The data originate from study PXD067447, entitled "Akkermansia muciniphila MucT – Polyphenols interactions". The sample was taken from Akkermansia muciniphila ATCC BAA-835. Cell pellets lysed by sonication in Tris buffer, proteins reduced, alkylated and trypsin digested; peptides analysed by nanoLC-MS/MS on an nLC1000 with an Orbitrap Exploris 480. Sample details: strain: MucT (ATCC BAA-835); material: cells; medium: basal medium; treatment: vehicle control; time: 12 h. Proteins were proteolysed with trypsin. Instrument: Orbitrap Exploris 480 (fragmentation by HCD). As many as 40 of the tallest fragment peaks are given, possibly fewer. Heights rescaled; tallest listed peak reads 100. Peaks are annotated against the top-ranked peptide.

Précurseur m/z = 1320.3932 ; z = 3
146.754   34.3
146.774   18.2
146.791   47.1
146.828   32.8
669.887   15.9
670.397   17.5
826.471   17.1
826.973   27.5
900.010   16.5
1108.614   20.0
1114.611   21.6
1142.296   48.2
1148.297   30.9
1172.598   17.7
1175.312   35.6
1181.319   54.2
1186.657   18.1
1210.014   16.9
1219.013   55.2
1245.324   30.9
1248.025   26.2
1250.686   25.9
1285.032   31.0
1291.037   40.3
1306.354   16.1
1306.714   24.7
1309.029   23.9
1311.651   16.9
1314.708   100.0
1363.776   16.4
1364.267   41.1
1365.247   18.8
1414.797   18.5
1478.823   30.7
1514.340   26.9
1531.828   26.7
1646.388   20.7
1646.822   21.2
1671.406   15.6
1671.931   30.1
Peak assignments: 1314.71 is p-NH3+++, 1364.27 is b26++ M+1, 826.97 is b16++ M+1, 1108.61 is b11-NH3, 826.47 is b16++, 900.01 is b17++, 1363.78 is b26++, 669.89 is b13++
Candidate: LLGNGTLTKNLNVVVDFVSASAREKVTQAGGTVTVLSEA
Match confidence: about even
Observed mass: 3958.158 Da